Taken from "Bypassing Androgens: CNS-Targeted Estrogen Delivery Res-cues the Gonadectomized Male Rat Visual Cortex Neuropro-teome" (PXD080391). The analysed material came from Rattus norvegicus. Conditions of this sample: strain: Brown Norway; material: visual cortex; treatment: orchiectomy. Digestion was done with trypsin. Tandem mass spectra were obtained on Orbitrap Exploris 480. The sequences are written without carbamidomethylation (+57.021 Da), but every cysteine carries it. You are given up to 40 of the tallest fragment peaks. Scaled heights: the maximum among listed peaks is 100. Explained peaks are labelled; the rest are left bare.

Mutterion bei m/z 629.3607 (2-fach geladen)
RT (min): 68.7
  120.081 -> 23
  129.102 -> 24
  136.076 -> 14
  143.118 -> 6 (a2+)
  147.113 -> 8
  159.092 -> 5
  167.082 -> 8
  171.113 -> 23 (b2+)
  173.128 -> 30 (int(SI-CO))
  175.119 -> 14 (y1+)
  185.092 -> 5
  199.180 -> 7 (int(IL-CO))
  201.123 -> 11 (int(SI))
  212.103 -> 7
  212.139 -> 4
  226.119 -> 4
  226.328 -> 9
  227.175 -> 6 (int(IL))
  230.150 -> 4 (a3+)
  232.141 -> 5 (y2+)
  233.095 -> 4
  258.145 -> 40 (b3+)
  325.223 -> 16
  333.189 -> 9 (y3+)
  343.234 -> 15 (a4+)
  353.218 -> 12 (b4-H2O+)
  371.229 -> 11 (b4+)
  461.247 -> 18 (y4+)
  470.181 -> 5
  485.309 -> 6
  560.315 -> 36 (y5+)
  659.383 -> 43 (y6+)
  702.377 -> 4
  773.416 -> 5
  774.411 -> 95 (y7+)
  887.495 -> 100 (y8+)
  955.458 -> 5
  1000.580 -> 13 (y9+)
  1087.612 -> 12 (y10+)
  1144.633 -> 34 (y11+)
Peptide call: IGSILDVVQTGR (confidence 99%)
Mods: none
Formula: C54H96N16O18
Mass error: -1.6 ppm
Share of listed intensity explained: 77%
Cleavages seen: 11 of 11
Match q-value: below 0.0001
From protein: Protein associated with LIN7 2, MAGUK p55 family member (Pals2, B5DFE0)
Organism: Rattus norvegicus
Measured neutral mass: 1256.707 Da
Residues the ladder does not order: none